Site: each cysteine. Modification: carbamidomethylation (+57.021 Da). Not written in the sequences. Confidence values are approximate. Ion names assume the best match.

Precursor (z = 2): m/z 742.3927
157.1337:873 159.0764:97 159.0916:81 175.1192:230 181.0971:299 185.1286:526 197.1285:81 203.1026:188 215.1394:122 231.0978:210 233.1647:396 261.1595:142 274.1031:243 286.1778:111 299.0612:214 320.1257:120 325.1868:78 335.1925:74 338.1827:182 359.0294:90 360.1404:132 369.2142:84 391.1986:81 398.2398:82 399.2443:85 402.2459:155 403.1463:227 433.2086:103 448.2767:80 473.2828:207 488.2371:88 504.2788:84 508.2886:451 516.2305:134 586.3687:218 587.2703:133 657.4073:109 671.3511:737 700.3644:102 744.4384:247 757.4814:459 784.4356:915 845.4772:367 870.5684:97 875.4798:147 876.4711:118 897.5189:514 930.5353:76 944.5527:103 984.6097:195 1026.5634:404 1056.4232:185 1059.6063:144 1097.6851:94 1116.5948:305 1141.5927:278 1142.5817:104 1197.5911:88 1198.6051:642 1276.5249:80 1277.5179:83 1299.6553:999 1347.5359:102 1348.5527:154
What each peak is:
175.12,y1
338.18,y2
508.29,y4
671.35,y5
784.44,y6
897.52,y7
1026.56,y8
1141.59,y9
1198.61,y10
1299.66,y11
185.13,b2
286.18,b3
587.27,b6
325.19,b4-18
157.13,a2
159.08,TG internal
197.13,IT-18 internal
215.14,IT internal
274.10,TGD internal
403.15,TGDE internal
Ranked matches:
1) AITGDEILYGIYR (prob. 0.99)
Modified residues: none
Molecular formula: C68H106N16O21
Mass error: -0.7 ppm
Matched intensity: 54%
From protein: Lipoate-protein ligase A (lplA, O67557)
Location: 315-327
Observed mass: 1482.771 Da
Residues the ladder does not order: A1-I2, G10-I11
Probable second peptide in the scan: DYYRAEEEYGAMSAIAGAVR, 3+, precursor 741.34. Ions: y4 402.25, y5 473.28, y6 586.37, y7 657.41, y8 744.44, y9 875.48, b8 1056.42

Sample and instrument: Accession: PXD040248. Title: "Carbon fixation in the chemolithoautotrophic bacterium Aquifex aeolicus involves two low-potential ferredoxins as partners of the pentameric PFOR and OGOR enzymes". This one is from Aquifex aeolicus. The protease here was trypsin. Spectra from Q Exactive, fragmentation method HCD.